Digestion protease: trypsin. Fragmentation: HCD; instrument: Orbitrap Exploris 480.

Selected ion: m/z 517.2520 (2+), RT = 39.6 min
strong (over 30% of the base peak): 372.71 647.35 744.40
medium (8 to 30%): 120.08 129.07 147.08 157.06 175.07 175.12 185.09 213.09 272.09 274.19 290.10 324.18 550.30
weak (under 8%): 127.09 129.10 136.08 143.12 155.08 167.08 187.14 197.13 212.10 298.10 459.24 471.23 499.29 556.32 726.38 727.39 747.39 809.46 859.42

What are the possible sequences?
SSDPPFEVR
Chance of being right: 99%
Runners-up: none

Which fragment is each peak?
imm F = 120.08, a2 = 147.08, b2-H2O = 157.06, b2 = 175.07, y1 = 175.12, int. DP-CO = 185.09, int. DP = 213.09, b3-H2O = 272.09, y2 = 274.19, b3 = 290.10, y5^2 = 324.18, y6^2 = 372.71, y4 = 550.30, y5 = 647.35, y6 = 744.40, y7 = 859.42

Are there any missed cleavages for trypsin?
None present.

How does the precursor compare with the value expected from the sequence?
Theoretical m/z = 517.2511, thus error = +1.8 ppm.

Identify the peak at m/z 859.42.
What appears at m/z 859.42 is y7, namely the last 7 residues (DPPFEVR), charge 1+.